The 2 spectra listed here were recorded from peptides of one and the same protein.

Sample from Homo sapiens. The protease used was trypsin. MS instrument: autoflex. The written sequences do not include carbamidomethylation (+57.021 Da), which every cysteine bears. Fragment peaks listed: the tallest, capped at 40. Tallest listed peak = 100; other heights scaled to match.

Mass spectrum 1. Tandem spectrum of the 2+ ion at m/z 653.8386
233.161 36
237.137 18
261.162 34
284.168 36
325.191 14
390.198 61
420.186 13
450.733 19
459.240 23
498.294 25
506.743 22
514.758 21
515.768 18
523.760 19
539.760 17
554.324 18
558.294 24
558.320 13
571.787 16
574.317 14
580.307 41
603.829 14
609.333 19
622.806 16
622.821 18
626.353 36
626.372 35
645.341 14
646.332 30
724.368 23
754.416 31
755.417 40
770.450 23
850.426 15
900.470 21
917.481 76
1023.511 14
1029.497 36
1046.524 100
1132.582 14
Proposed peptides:
* FLEYQQLTHK [0.99]
Peak labels: a2 233.161, b2 261.162, y2 284.168, b3 390.198, int. YQQ 420.186, y7-17^2 450.733, y7^2 459.240, y4 498.294, y8-18^2 514.758, y8^2 523.760, b9-18^2 571.787, y9^2 580.307, y5-17 609.333, y5 626.353, prec-17^2 645.341, y6 754.416, y7-17 900.470, y7 917.481, b8 1023.511, y8-17 1029.497, y8 1046.524

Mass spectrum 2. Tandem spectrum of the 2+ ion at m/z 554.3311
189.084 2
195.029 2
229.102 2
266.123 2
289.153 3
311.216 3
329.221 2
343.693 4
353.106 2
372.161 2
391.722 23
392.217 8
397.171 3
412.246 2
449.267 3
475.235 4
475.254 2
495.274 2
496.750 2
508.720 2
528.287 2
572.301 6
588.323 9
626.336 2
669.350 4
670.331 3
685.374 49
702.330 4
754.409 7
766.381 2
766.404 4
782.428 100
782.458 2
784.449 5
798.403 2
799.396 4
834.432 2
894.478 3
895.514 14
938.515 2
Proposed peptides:
* VLLPPLWNR [0.99]
Peak labels: y6^2 391.722, y3 475.235, y4 588.323, y5 685.374, y6 782.428, y7 895.514

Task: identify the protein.
WD repeat- and FYVE domain-containing protein 4 (WDFY4, Q6ZS81).